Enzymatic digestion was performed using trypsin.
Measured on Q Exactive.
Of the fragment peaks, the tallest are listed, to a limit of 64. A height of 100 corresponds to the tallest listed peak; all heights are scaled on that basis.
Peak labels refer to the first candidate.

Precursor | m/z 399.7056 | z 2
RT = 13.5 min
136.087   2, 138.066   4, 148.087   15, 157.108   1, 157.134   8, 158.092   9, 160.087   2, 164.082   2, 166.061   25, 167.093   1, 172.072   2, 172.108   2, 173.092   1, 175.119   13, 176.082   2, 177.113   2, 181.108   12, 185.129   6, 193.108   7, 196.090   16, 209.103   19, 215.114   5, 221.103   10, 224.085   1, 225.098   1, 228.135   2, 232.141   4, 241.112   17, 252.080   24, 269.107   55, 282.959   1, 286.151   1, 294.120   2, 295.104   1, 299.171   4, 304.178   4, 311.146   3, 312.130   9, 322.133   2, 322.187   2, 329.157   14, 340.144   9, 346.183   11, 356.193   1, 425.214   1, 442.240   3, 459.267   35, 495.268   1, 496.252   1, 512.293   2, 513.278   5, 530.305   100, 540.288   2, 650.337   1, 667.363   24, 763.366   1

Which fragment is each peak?
175.119 (y1); 232.141 (y2); 346.183 (y3); 459.267 (y4); 530.305 (y5); 667.363 (y6); 269.107 (b2); 340.144 (b3); 157.108 (y1-H2O); 158.092 (y1-NH3); 215.114 (y2-NH3); 329.157 (y3-NH3); 442.240 (y4-NH3); 513.278 (y5-NH3); 650.337 (y6-NH3); 322.133 (b3-H2O); 241.112 (a2); 157.134 (AI-CO internal); 172.072 (NG internal); 181.108 (HA-CO internal); 185.129 (AI internal); 209.103 (HA internal); 228.135 (IN internal); 299.171 (AIN internal); 322.187 (HAI internal); 356.193 (AING internal)

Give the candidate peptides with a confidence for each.
MHAINGR (confidence 99%)

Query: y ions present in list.
y1, y2, y3, y4, y5 and y6.